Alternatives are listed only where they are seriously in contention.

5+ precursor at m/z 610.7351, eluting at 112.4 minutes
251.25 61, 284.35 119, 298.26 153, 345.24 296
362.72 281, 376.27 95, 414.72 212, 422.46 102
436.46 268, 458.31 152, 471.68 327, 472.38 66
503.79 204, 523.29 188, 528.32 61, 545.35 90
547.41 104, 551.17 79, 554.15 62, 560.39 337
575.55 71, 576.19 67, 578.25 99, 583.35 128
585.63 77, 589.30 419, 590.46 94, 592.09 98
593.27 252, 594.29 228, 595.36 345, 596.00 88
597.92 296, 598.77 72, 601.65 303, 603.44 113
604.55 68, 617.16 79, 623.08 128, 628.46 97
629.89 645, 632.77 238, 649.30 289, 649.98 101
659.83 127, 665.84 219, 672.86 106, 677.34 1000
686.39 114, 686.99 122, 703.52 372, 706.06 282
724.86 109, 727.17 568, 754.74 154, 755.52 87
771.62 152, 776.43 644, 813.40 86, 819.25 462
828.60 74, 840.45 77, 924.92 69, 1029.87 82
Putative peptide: [TMT6plex]-DLHEFALQNLMHIGPLYPHAFK[TMT6plex] - almost certain, 99%
Share of listed intensity explained: 56%
From protein: HEAT repeat-containing protein 5B (Heatr5b, Q8C547)
Protein positions: 2000-2021
Precursor neutral mass: 3048.639 Da
Stretches of unproven order: Q8-L10, P15-Y17, P18-A20
Identified fragments: b1 (345.24) | b4(2+) (362.72) | y1 (376.27) | y5(2+) (414.72) | b5(2+) (436.46) | b2 (458.31) | b6(2+) (471.68) | y11(3+) (503.79) | y2 (523.29) | b7(2+) (528.32) | y12(3+) (547.41) | b12(3+) (560.39) | b3 (595.36) | y8(2+) (601.65) | b14(3+) (617.16) | y9(2+) (629.89) | b9(2+) or b15(3+) (649.30) | y15(3+) (665.84) | y10(2+) (686.39) | y16(3+) (703.52) | b10(2+) (706.06) | y17(3+) (727.17) | b11(2+) (771.62) | y18(3+) (776.43) | y19(3+) (819.25) | y5 (828.60)

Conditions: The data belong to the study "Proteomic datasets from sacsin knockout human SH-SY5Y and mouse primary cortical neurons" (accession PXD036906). Sampled organism(s): Mus musculus. Proteins were digested with trypsin. Peptide fragmentation: CID. Fragment m/z values are accurate only to about 0.5.